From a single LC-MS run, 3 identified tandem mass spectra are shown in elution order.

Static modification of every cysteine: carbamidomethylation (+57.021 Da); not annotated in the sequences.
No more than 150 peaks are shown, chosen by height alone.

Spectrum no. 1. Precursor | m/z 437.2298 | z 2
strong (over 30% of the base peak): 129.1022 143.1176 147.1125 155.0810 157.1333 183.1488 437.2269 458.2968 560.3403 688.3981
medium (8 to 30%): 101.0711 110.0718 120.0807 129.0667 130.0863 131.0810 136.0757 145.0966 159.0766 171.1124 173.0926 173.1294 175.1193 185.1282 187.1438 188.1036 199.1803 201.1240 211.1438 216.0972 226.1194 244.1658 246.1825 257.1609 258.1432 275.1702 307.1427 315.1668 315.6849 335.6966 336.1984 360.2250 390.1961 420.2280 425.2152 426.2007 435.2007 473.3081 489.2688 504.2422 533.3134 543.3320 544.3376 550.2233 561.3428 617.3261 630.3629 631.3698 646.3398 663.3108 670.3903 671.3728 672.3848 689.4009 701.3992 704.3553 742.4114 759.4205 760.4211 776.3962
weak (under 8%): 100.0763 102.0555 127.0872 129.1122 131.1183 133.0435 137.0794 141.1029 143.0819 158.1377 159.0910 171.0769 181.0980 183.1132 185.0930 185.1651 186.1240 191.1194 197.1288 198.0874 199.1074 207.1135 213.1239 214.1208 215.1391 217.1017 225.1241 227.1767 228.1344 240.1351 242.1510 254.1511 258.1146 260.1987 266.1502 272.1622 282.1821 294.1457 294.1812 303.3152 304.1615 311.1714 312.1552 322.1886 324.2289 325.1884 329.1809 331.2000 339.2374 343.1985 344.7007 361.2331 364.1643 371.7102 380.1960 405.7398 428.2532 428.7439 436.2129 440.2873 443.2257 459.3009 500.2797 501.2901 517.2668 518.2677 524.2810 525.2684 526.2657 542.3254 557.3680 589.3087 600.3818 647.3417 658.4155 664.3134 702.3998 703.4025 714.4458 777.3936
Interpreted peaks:
147.1125  y1+
307.1427  y2+
364.1643  y3+
435.2007  y4+
550.2233  y5+
663.3108  y6+
776.3962  y7+
211.1438  b2+
324.2289  b3+
129.1022  y1-H2O+
130.0863  y1-NH3+
183.1488  a2+
437.2269  p++
133.0435  imm. C(cam)
664.3134  y6+ iso1
777.3936  y7+ iso1
ID: PLLDAGCK, very likely
Mods: only the fixed ones
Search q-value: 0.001
Neutral mass: 872.445 Da
Residues the ladder does not order: none

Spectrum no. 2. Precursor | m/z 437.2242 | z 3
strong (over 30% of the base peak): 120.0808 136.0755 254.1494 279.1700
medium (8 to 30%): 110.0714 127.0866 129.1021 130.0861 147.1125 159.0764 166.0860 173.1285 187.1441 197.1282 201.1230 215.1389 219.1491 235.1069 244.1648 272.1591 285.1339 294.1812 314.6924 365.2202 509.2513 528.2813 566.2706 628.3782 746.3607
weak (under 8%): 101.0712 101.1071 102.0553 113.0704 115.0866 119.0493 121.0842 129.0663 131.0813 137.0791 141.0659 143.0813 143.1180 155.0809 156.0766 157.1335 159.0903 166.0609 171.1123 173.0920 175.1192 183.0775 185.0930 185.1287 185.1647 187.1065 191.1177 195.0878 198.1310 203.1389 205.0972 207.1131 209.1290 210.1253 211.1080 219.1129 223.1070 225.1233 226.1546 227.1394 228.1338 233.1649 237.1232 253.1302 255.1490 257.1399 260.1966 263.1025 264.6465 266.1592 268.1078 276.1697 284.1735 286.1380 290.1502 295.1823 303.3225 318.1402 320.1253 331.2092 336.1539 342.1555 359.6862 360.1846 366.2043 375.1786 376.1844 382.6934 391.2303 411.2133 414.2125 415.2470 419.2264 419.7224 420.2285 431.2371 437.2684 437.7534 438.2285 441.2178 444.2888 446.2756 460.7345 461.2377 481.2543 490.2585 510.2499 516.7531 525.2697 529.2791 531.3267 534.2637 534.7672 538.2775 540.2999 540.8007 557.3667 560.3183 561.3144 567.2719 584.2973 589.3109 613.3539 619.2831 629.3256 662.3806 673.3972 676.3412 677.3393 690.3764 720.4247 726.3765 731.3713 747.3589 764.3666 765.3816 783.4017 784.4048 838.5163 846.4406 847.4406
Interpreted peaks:
147.1125  y1+
294.1812  y2+
365.2202  y3+
528.2813  y4+
264.6465  y4++
629.3256  y5+
726.3765  y6+
783.4017  y7+
460.7345  y8++
534.2637  y9++
129.1021  y1-H2O+
130.0861  y1-NH3+
276.1697  y2-H2O+
225.1233  b2-H2O+
509.2513  b4-H2O+
566.2706  b5-H2O+
764.3666  b7-H2O+
382.6934  b7-H2O++
102.0553  a1+
215.1389  a2+
336.1539  internal TYA
342.1555  internal FHG
101.1071  imm. K
110.0714  imm. H
120.0808  imm. F
136.0755  imm. Y
121.0842  imm. F iso1
137.0791  imm. Y iso1
295.1823  y2+ iso1
461.2377  y8++ iso1
510.2499  b4-H2O+ iso1
534.7672  y9++ iso1
567.2719  b5-H2O+ iso1
784.4048  y7+ iso1
ID: ELFHGPTYAFK, near certain
Mods: none
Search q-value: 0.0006
Neutral mass: 1308.651 Da
Residues the ladder does not order: E1-L2

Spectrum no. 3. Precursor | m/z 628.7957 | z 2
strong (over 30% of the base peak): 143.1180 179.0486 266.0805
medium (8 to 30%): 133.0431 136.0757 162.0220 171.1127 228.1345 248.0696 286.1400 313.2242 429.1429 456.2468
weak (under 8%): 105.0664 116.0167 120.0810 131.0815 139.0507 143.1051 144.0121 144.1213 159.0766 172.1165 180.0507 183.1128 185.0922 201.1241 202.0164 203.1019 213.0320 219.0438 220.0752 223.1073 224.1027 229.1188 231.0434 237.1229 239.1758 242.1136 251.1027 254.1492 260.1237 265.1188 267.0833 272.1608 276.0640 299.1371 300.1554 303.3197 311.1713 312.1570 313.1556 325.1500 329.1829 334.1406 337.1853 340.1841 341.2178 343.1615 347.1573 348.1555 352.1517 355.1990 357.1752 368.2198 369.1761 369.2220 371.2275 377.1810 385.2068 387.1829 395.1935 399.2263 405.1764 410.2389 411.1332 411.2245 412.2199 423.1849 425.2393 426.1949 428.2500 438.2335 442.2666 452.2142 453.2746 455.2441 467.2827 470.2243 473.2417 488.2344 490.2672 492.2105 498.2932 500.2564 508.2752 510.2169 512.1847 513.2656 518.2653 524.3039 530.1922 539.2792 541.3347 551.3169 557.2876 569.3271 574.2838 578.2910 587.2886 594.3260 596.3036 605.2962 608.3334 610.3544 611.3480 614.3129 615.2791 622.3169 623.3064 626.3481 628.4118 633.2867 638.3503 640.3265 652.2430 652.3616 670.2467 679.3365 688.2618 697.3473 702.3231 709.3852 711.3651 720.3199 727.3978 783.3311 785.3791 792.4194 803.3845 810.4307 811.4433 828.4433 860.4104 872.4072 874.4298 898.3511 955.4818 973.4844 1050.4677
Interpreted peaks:
179.0486  y1+
266.0805  y2+
429.1429  y3+
530.1922  y4+
688.2618  y6+
171.1127  b2+
228.1345  b3+
341.2178  b4+
456.2468  b5+
569.3271  b6+
626.3481  b7+
727.3978  b8+
828.4433  b9+
248.0696  y2-H2O+
411.1332  y3-H2O+
512.1847  y4-H2O+
670.2467  y6-H2O+
783.3311  y7-H2O+
438.2335  b5-H2O+
551.3169  b6-H2O+
608.3334  b7-H2O+
709.3852  b8-H2O+
810.4307  b9-H2O+
143.1180  a2+
313.2242  a4+
428.2500  a5+
541.3347  a6+
131.0815  internal GT-CO
159.0766  internal GT
185.0922  internal TT-H2O
201.1241  internal ID-CO
203.1019  internal TT
223.1073  internal YS-CO
229.1188  internal ID
237.1229  internal TY-CO
242.1136  internal GTT-H2O
251.1027  internal YS
254.1492  internal LGT-H2O
260.1237  internal GTT
265.1188  internal TY
272.1608  internal LGT
286.1400  internal GID
334.1406  internal TYS-H2O
352.1517  internal TYS
385.2068  internal VGID
399.2263  internal GIDL
423.1849  internal GTTY
133.0431  imm. C(cam)
136.0757  imm. Y
144.1213  a2+ iso1
172.1165  b2+ iso1
180.0507  y1+ iso1
267.0833  y2+ iso1
ID: AVGIDLGTTYSC, near certain
Mods: only the fixed ones
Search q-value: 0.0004
Neutral mass: 1255.577 Da
Residues the ladder does not order: A1-V2

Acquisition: For digestion, trypsin was used. Precursor fragmentation: HCD.